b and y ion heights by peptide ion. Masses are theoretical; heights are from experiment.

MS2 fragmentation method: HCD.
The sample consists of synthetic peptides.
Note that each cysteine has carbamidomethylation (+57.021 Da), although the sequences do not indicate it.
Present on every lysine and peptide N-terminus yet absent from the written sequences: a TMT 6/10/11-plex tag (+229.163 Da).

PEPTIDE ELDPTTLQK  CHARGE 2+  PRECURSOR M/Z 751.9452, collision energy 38
[359.213, 37] [b1]
[376.276, 22] [y1]
[472.297, 14] [b2]
[504.334, 17] [y2]
[587.324, 100] [b3]
[617.418, 10] [y3]
[684.377, 2] [b4]
[718.466, 9] [y4]
[785.424, 3] [b5]
[819.514, 3] [y5]
[886.472, 5] [b6]
[916.567, 48] [y6]
[999.556, 3] [b7]
[1031.593, 5] [y7]
[1127.615, 2] [b8]
[1144.677, 4] [y8]

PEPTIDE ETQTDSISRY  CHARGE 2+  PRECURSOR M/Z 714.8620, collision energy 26
[182.081, 1] [y1]
[338.182, 2] [y2]
[359.213, 14] [b1]
[425.214, 3] [y3]
[460.260, 4] [b2]
[538.298, 2] [y4]
[588.319, 6] [b3]
[624.325, 43] [b9 2+]
[625.330, 99] [y5]
[689.367, 5] [b4]
[740.357, 4] [y6]
[804.394, 100] [b5]
[841.405, 6] [y7]
[891.426, 13] [b6]
[969.464, 5] [y8]
[1004.510, 13] [b7]
[1070.511, 20] [y9]
[1091.542, 5] [b8]

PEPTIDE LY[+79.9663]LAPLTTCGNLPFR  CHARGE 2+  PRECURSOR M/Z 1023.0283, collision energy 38
[175.119, 31] [y1]
[343.254, 73] [b1]
[419.240, 46] [y3]
[532.324, 14] [y4]
[586.284, 74] [b2]
[699.368, 67] [b3]
[703.389, 16] [y6]
[770.405, 100] [b4]
[863.419, 11] [y7]
[964.467, 14] [y8]
[980.542, 15] [b6]
[1065.515, 18] [y9]
[1178.599, 10] [y10]
[1275.651, 96] [y11]
[1346.688, 45] [y12]
[1459.773, 19] [y13]
[1513.732, 5] [b11]
[1702.802, 10] [y14]

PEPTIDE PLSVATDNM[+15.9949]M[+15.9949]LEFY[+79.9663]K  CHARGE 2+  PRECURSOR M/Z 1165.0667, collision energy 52
[327.223, 9] [b1]
[376.276, 31] [y1]
[440.307, 73] [b2]
[527.339, 100] [b3]
[619.305, 7] [y2]
[626.407, 25] [b4]
[697.445, 14] [b5]
[766.374, 6] [y3]
[798.492, 4] [b6]
[913.519, 11] [b7]
[1027.562, 4] [b8]

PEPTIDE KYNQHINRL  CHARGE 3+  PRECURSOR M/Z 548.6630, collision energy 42
[288.203, 12] [y2]
[294.218, 33] [b1 2+]
[326.698, 7] [y5 2+]
[375.749, 16] [b2 2+]
[402.246, 41] [y3]
[432.771, 54] [b3 2+]
[496.800, 100] [b4 2+]
[515.330, 31] [y4]
[565.330, 96] [b5 2+]
[587.428, 11] [b1]
[621.872, 15] [b6 2+]
[652.389, 32] [y5]
[678.893, 49] [b7 2+]
[780.448, 14] [y6]
[864.534, 11] [b3]
[894.490, 16] [y7]
[992.593, 12] [b4]
[1057.554, 21] [y8]

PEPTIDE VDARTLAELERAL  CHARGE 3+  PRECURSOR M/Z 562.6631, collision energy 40
[132.102, 7] [y1]
[203.139, 6] [y2]
[329.239, 12] [b1]
[336.206, 11] [b4 2+]
[359.240, 13] [y3]
[386.729, 1] [b5 2+]
[443.271, 6] [b6 2+]
[444.266, 100] [b2]
[478.790, 6] [b7 2+]
[488.283, 8] [y4]
[515.303, 8] [b3]
[543.311, 32] [b8 2+]
[586.343, 4] [y10 2+]
[599.853, 19] [b9 2+]
[601.367, 17] [y5]
[621.862, 95] [y11 2+]
[664.375, 15] [b10 2+]
[679.375, 3] [y12 2+]
[730.409, 16] [y6]
[801.446, 26] [y7]
[914.531, 8] [y8]
[1015.578, 10] [y9]

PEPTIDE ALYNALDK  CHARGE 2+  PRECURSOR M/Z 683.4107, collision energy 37
[301.207, 71] [b1]
[376.276, 100] [y1]
[414.291, 57] [b2]
[491.303, 21] [y2]
[577.355, 30] [b3]
[604.387, 21] [y3]
[675.424, 31] [y4]
[691.398, 23] [b4]
[762.435, 25] [b5]
[789.467, 24] [y5]
[875.519, 14] [b6]
[952.530, 31] [y6]
[990.546, 33] [b7]
[1065.614, 17] [y7]

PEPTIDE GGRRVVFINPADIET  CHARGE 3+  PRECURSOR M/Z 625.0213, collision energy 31
[120.066, 9] [y1]
[249.108, 3] [y2]
[557.856, 2] [b8 2+]
[614.877, 14] [b9 2+]
[645.309, 1] [y6]
[663.404, 1] [b10 2+]
[698.922, 7] [b11 2+]
[756.436, 100] [b12 2+]
[812.978, 15] [b13 2+]
[877.499, 14] [b14 2+]

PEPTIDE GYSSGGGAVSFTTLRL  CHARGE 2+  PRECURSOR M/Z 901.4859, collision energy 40
[287.192, 72] [b1]
[288.203, 22] [y2]
[401.287, 11] [y3]
[450.255, 40] [b2]
[502.335, 10] [y4]
[537.287, 24] [b3]
[603.382, 6] [y5]
[624.319, 20] [b4]
[681.341, 13] [b5]
[738.362, 11] [b6]
[750.451, 4] [y6]
[795.383, 60] [b7]
[835.939, 8] [b15 2+]
[837.483, 7] [y7]
[866.421, 100] [b8]
[936.551, 3] [y8]
[965.489, 35] [b9]
[1007.588, 2] [y9]
[1052.521, 24] [b10]
[1064.610, 3] [y10]
[1121.631, 3] [y11]
[1178.653, 9] [y12]
[1199.589, 5] [b11]
[1265.685, 10] [y13]
[1300.637, 3] [b12]
[1352.717, 12] [y14]
[1514.769, 5] [b14]
[1515.780, 5] [y15]

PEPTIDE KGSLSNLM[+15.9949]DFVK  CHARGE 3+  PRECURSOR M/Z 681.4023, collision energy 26
[311.710, 2] [y3 2+]
[366.244, 4] [b3 2+]
[376.276, 61] [y1]
[422.786, 18] [b4 2+]
[442.741, 7] [y5 2+]
[466.302, 13] [b5 2+]
[475.344, 39] [y2]
[499.283, 8] [y6 2+]
[523.324, 36] [b6 2+]
[579.866, 92] [b7 2+]
[622.413, 56] [y3]
[653.384, 65] [b8 2+]
[710.897, 100] [b9 2+]
[737.440, 43] [y4]
[784.431, 44] [b10 2+]
[833.966, 37] [b11 2+]
[844.566, 5] [b4]
[884.475, 31] [y5]
[931.598, 6] [b5]
[997.559, 7] [y6]
[1045.641, 10] [b6]
[1111.602, 3] [y7]
[1158.725, 6] [b7]
[1198.634, 4] [y8]

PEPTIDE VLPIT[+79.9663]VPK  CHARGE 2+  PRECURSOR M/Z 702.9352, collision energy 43
[329.239, 91] [b1]
[376.276, 18] [y1]
[442.323, 52] [b2]
[473.328, 100] [y2]
[539.375, 4] [b3]
[572.397, 7] [y3]
[652.460, 4] [b4]

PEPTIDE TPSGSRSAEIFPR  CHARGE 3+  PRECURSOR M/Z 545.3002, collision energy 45
[175.119, 100] [y1]
[210.124, 3] [y3 2+]
[272.172, 36] [y2]
[331.218, 58] [b1]
[408.232, 9] [b6 2+]
[419.240, 21] [y3]
[451.748, 3] [b7 2+]
[487.267, 6] [b8 2+]
[515.303, 14] [b3]
[532.324, 37] [y4]
[551.788, 79] [b9 2+]
[572.324, 20] [b4]
[603.815, 3] [y11 2+]
[608.330, 11] [b10 2+]
[652.341, 15] [y12 2+]
[659.356, 10] [b5]
[661.367, 20] [y5]
[681.864, 2] [b11 2+]
[730.391, 3] [b12 2+]
[732.404, 16] [y6]
[819.436, 33] [y7]
[1062.569, 2] [y9]
[1102.569, 18] [b9]
[1206.623, 3] [y11]

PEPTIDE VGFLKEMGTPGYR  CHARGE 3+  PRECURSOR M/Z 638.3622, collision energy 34
[175.119, 66] [y1]
[329.239, 39] [b1]
[386.260, 11] [b2]
[492.257, 28] [y4]
[502.339, 24] [b5 2+]
[533.328, 11] [b3]
[566.860, 62] [b6 2+]
[634.337, 17] [y9 2+]
[646.413, 12] [b4]
[650.326, 18] [y6]
[660.891, 34] [b8 2+]
[690.879, 11] [y10 2+]
[711.415, 100] [b9 2+]
[764.413, 7] [y11 2+]
[781.366, 24] [y7]
[788.452, 44] [b11 2+]
[792.924, 67] [y12 2+]
[869.984, 46] [b12 2+]
[910.409, 8] [y8]

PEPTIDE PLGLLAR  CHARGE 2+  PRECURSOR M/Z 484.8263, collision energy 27
[175.119, 100] [y1]
[246.156, 4] [y2]
[440.307, 17] [b2]
[497.328, 13] [b3]
[529.346, 18] [y5]
[610.413, 37] [b4]
[642.430, 7] [y6]
[723.497, 43] [b5]
[794.534, 45] [b6]